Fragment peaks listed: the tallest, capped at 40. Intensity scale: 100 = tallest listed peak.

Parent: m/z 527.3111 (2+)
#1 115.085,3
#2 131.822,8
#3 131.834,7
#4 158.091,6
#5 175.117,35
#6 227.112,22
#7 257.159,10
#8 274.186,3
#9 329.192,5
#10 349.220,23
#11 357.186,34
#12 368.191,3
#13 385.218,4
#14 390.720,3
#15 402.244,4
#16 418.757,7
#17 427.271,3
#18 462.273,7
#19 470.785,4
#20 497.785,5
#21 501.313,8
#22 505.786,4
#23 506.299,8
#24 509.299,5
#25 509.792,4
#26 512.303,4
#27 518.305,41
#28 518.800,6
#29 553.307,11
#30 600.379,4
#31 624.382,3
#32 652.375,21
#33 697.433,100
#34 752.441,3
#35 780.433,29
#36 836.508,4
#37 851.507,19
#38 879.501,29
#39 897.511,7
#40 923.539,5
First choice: [Acetyl]-ASRPVVQVR (very strong, 99%)
Error: -1.4 ppm | Matched intensity: 85% | Cleavages seen: 8 of 8 | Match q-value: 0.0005 | Order not fixed by the main ion series: none
Marked peaks:
* 697.433 = y6
* 518.305 = precursor-H2O^2+
* 175.117 = y1
* 357.186 = b3
* 780.433 = b7
* 879.501 = b8
* 349.220 = y6^2+
* 652.375 = b6
* 851.507 = a8
* 553.307 = b5
* 257.159 = y2-NH3
* 501.313 = y4
* 418.757 = y7-NH3^2+
* 462.273 = y8-NH3^2+
* 158.091 = y1-NH3
* 518.800 = precursor-NH3^2+
* 329.192 = a3
* 923.539 = y8-NH3
* 600.379 = y5
* 402.244 = y3
* 836.508 = y7-NH3
* 470.785 = y8^2+
* 385.218 = y3-NH3
* 390.720 = b7^2+
* 624.382 = a6
* 274.186 = y2
* 427.271 = y7^2+
* 752.441 = a7

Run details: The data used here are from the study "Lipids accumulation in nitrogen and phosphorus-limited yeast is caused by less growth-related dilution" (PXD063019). The study's record names Yarrowia lipolytica and Rhodotorula toruloides. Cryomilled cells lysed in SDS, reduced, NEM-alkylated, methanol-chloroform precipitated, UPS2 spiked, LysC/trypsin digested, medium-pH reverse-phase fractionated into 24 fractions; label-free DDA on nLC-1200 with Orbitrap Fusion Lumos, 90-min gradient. Sample conditions: strain: IFO0880; material: cells; method: label-free data-dependent acquisition, Orbitrap Fusion Lumos. Protease: trypsin. MS/MS fragmentation: HCD.